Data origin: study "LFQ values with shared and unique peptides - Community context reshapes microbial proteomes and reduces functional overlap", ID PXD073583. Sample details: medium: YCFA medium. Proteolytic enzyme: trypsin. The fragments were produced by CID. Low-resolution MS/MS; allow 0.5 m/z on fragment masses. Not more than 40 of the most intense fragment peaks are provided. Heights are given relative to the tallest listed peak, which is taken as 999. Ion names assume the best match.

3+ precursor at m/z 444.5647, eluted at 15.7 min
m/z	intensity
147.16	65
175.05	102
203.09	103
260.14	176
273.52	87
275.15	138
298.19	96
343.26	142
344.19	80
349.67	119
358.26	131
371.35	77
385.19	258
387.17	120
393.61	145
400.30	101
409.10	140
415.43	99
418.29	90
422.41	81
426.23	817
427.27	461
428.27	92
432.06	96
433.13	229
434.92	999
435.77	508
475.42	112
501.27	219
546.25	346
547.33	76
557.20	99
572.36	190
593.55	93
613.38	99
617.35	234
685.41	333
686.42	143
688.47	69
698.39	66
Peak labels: 147.16 (y1+ +K) | 475.42 (y4+ +QAE) | 546.25 (y5+ +A) | 617.35 (y6+ +A) | 688.47 (y7+ +A) | 409.10 (y8++ +E) | 393.61 (b7++) | 698.39 (b6-NH3+) | 358.26 (b6++ or a3+) | 593.55 (b11++ or y11-H2O++) | 547.33 (y5+ isotope)
Best candidate: KKEEEAAAQAEK 0.99
Elemental formula: C55H94N16O22 | Mass error: -0.4 ppm | Share of listed intensity explained: 19% | Species: Butyrivibrio fibrisolvens | Observed mass: 1330.672 Da | Residues whose order the peaks leave open: K1-E4, Q9-E11